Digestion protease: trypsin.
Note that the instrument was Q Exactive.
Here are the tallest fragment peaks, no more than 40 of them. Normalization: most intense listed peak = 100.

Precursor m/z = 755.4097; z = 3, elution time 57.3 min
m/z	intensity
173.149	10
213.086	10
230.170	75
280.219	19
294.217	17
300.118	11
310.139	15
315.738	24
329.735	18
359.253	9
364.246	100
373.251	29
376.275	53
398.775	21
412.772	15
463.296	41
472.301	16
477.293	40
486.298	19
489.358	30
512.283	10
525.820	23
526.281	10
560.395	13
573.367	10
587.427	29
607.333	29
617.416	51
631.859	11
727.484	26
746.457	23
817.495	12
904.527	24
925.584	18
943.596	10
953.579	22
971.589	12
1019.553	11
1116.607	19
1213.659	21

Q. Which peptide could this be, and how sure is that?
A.
- [TMT6plex]-K[TMT6plex]AS[Phospho]PEPPDSAEGALK[TMT6plex]: 99%

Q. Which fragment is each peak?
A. 376.275 is y1, 489.358 is y2, 560.395 is y3, 617.416 is y4, 746.457 is y5, 817.495 is y6, 904.527 is y7, 1019.553 is y8, 1116.607 is y9, 1213.659 is y10, 607.333 is y10^2, 587.427 is b1, 294.217 is b1^2, 329.735 is b2^2, 526.281 is b5^2, 727.484 is b3-H3PO4, 364.246 is b3-H3PO4^2, 412.772 is b4-H3PO4^2, 953.579 is b5-H3PO4, 477.293 is b5-H3PO4^2, 525.820 is b6-H3PO4^2, 631.859 is b8-H3PO4^2, 213.086 is int(PD), 300.118 is int(PDS), 310.139 is int(PPD), 230.170 is whole tag

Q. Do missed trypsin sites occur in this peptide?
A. 1, namely after K1.